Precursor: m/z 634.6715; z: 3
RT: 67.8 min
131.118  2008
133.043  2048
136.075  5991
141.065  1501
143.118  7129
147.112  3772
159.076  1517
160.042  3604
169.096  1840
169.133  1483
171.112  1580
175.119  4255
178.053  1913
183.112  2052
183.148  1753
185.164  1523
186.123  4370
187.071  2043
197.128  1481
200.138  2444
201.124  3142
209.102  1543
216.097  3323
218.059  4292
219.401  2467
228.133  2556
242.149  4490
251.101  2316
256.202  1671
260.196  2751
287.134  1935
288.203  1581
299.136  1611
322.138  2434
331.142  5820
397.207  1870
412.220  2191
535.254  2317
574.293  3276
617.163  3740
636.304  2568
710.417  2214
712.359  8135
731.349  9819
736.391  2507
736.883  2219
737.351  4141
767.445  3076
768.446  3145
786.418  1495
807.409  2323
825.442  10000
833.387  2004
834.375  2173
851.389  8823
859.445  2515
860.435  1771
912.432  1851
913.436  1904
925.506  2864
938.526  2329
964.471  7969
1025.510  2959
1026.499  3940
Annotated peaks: 147.11 = y1; 260.20 = y2; 535.25 = y4; 636.30 = y5; 737.35 = y6; 851.39 = y7; 964.47 = y8; 712.36 = b6; 825.44 = b7; 938.53 = b8; 397.21 = b3-NH3; 299.14 = PSN internal; 412.22 = PSNL internal; 133.04 = Imm-C(cam)
Shortlist:
1. [Carbamidomethyl]-DLKPSNLLLNTTC[Carbamidomethyl]DLK [45%]
2. [Carbamidomethyl]-DLKPSNLLINTTC[Carbamidomethyl]DLK [15%]
3. DLK[Carbamidomethyl]PSNLLLNTTC[Carbamidomethyl]DLK [5%]

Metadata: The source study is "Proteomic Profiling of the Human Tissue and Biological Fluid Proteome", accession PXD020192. The origin of the sample is Homo sapiens. The digest was prepared with trypsin. The fragmentation method was HCD, and the measurements were made on Q Exactive HF.